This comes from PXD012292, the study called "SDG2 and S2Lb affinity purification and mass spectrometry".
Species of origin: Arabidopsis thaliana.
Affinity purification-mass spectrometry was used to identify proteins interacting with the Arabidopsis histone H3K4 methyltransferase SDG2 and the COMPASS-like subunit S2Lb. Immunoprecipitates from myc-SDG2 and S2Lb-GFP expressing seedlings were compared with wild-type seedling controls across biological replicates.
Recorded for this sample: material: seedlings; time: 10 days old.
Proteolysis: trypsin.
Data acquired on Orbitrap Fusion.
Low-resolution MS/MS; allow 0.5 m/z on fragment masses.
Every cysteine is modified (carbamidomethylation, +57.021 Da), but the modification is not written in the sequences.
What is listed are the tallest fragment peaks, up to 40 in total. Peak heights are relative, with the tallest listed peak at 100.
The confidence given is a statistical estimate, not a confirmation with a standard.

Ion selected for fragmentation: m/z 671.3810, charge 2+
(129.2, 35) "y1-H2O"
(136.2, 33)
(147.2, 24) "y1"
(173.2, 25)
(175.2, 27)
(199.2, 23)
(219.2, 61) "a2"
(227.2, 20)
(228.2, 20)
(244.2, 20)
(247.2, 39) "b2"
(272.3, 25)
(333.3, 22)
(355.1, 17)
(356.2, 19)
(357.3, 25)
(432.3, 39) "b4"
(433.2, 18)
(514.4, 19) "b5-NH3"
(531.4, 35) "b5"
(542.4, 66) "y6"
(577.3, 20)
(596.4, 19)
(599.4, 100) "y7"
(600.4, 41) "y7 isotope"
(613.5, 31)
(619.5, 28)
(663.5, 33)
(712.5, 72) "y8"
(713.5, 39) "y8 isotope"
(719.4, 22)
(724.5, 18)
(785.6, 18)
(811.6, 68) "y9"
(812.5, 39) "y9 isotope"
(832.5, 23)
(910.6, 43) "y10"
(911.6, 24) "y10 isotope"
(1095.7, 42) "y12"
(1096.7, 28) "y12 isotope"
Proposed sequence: VFGQVVIGPPGSGK (very strong)
Chemical formula: C62H100N16O17
Mass error: +1.6 ppm
Bond coverage: 7 of 13